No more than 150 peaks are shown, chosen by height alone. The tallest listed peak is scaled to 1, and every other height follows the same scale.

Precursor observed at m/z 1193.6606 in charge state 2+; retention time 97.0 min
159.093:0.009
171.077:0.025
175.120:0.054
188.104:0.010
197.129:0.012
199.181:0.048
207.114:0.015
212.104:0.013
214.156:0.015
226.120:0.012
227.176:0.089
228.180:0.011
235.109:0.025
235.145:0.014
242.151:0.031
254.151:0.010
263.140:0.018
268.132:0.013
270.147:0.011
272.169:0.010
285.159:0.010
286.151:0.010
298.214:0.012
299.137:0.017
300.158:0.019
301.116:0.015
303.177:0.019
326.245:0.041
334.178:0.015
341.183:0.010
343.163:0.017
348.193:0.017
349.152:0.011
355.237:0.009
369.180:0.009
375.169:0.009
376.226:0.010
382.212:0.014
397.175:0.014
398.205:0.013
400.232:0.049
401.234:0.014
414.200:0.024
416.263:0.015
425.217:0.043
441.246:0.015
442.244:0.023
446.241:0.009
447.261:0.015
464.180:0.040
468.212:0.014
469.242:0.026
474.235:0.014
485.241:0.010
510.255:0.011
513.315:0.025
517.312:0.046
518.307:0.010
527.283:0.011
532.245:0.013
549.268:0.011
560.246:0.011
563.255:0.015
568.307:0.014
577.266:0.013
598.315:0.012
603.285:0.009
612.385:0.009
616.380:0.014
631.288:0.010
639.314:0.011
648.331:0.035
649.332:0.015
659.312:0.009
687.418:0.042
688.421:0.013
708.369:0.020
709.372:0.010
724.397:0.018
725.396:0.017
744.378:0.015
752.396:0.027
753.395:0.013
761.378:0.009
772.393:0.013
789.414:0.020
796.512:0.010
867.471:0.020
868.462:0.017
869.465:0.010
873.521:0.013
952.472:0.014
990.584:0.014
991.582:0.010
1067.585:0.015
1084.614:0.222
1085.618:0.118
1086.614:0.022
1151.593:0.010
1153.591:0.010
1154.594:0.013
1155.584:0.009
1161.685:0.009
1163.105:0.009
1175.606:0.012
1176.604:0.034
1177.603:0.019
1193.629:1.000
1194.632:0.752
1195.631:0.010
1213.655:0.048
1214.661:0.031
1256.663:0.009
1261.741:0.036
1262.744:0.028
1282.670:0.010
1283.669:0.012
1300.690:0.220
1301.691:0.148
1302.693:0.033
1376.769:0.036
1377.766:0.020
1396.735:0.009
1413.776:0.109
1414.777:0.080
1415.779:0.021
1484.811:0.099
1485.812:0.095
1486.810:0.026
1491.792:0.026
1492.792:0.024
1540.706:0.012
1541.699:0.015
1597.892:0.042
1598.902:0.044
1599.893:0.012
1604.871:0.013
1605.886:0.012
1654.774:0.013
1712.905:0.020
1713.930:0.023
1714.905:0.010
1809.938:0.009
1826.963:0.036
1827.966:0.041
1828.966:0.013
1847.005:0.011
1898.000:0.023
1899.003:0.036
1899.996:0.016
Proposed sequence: ILVYANDLAISEPNSVAVTLQR
Estimated probability: 0.99
Lower-ranked matches: none found
Formula: C106H176N28O34
Explained intensity: 44%
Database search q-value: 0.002
From protein: Growth/differentiation factor 10 (GDF10, P55107)
Protein positions: 244-265
Species: Homo sapiens
Peptide ends: one end was not made by the enzyme
Order taken from the database: N6-D7, P13-N14, S15-V16
Peak identities: y10 1084.614; y12 1300.690; y12 M+1 1301.691; y10 M+1 1085.618; y13 1413.776; y14 1484.811; y14 M+1 1485.812; b2 227.176; y13 M+1 1414.777; y1 175.120; y11 1213.655; a2 199.181; y4 517.312; y15 M+1 1598.902; y15 1597.892; y6 687.418; y17 M+1 1827.966; b3 326.245; YAND internal 464.180; y17 1826.963; y18 M+1 1899.003; y12 M+2 1302.693; LQ internal 242.151; y11 M+1 1214.661; PNSVA internal 469.242; y14 M+2 1486.810; YA internal 235.109; ANDL internal 414.200; y18 1898.000; y10 M+2 1086.614; y13 M+2 1415.779; b7 789.414; y2 303.177; DLA internal 300.158; VY internal 263.140; NDL internal 343.163; PNS internal 299.137; y18 M+2 1899.996; y10-NH3 1067.585; y3 416.263; LQ-CO internal 214.156; LVYA internal 447.261; VYA internal 334.178; AND internal 301.116; YA-CO internal 207.114; VY-CO internal 235.145; PNSVAV internal 568.307; y5 616.380; PNSV internal 398.205; y17 M+2 1828.966; b7-NH3 772.393; y6 M+1 688.421; PN internal 212.104; y8 873.521; y15 M+2 1599.893; LAI internal 298.214; y12-NH3 1283.669; b2 M+1 228.180; YAN internal 349.152; LVY internal 376.226; y12-H2O 1282.670; y2-NH3 286.151; y17-NH3 1809.938; y13-NH3 1396.735

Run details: The biological source of the sample is Homo sapiens. Conditions of this sample: material: decellularized lung tissue. The protease used was trypsin. Spectra were acquired by HCD fragmentation; the instrument was Orbitrap Fusion Lumos.